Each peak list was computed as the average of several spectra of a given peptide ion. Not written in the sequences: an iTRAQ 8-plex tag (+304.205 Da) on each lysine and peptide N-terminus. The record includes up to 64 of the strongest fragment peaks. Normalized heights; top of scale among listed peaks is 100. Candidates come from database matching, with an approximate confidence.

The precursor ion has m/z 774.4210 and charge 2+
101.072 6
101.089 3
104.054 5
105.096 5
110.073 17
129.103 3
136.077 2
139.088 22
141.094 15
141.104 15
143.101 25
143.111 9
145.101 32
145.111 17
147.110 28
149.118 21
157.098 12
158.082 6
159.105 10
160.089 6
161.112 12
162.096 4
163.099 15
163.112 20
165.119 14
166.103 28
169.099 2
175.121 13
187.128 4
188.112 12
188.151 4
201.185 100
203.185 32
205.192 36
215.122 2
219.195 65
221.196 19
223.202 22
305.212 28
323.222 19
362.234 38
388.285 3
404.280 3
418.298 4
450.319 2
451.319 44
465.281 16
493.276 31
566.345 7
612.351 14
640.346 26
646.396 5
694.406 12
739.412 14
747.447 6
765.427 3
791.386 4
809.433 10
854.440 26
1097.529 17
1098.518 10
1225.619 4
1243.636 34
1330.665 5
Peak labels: Imm-Q 101.072, Imm-M 104.054, intact tag 305.212, b1 362.234, y1 451.319, a2 465.281, b2 493.276, y2 566.345, a3 612.351, b3 640.346, y3 694.406, b4 739.412, y4 809.433, b5 854.440, b7 1097.529, b7 iso1 1098.518
Sequence: GMFVDQDK (confidence 99%)
Modified residues: only the fixed ones
Calculated mass: 1546.8275 Da
Bonds covered: 7 of 7
Protein match: Galactose/methyl galactoside import ATP-binding protein MglA (mglA, P0AAG8)
Order not fixed by the main ion series: none

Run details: In terms of species, the sample is from Escherichia coli. Frag. method: HCD.